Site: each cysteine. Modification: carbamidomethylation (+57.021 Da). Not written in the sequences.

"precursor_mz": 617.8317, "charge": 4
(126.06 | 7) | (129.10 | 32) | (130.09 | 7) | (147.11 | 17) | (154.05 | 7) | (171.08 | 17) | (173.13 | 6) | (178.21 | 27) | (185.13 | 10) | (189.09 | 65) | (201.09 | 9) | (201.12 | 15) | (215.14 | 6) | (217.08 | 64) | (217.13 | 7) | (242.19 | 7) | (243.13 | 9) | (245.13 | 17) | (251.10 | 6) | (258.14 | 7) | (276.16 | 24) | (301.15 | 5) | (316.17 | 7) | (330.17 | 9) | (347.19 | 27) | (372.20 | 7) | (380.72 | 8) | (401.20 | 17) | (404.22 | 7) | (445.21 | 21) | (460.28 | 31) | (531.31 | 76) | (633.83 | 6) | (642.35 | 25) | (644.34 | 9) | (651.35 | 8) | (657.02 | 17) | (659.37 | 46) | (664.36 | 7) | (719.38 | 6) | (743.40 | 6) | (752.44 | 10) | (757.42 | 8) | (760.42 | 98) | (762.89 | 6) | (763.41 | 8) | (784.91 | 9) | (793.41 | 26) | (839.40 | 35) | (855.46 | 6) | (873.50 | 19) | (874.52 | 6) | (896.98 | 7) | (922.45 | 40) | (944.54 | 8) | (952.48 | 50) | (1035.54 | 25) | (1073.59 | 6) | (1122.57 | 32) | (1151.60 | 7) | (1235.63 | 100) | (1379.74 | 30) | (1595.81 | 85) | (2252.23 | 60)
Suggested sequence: SEIAVHSDIKPFAEALTQALAEK - confident, 99%
PTMs: none
Formula: C110H178N28O36
Precursor error: +0.7 ppm
Intensity explained: 68%
Bond coverage: 16 of 22
Neutral mass: 2467.298 Da
Order not shown by the fragments: S1-E2, H6-D8, K10-A13
Ions assigned: y1-H2O+ at 129.10, y1-NH3+ at 130.09, y1+ at 147.11, internal-IA at 185.13, a2+ at 189.09, internal-AE at 201.09, internal-LT at 215.14, b2+ at 217.08, internal-PF-CO at 217.13, internal-IK at 242.19, internal-EI at 243.13, internal-PF at 245.13, y2-H2O+ at 258.14, y2+ at 276.16, internal-TQA at 301.15, internal-PFA at 316.17, b3+ at 330.17, y3+ at 347.19, y7-NH3++ at 372.20, y7++ at 380.72, b4+ at 401.20, internal-PFAE at 445.21, y4+ at 460.28, y5+ at 531.31, y6-NH3+ at 642.35, y18+++ at 657.02, y6+ at 659.37, y7-NH3+ at 743.40, y7+ at 760.42, b14++ at 762.89, b8+ at 839.40, y8+ at 873.50, y9+ at 944.54, b9+ at 952.48, y10+ at 1073.59, b15+ at 1595.81, y21+ at 2252.23

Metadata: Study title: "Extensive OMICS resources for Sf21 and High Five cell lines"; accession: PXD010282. The study's record names Spodoptera frugiperda and Trichoplusia ni. Peptides were generated by digestion with trypsin. Multiply charged fragments may be listed at their singly charged m/z, since the data were charge-deconvoluted.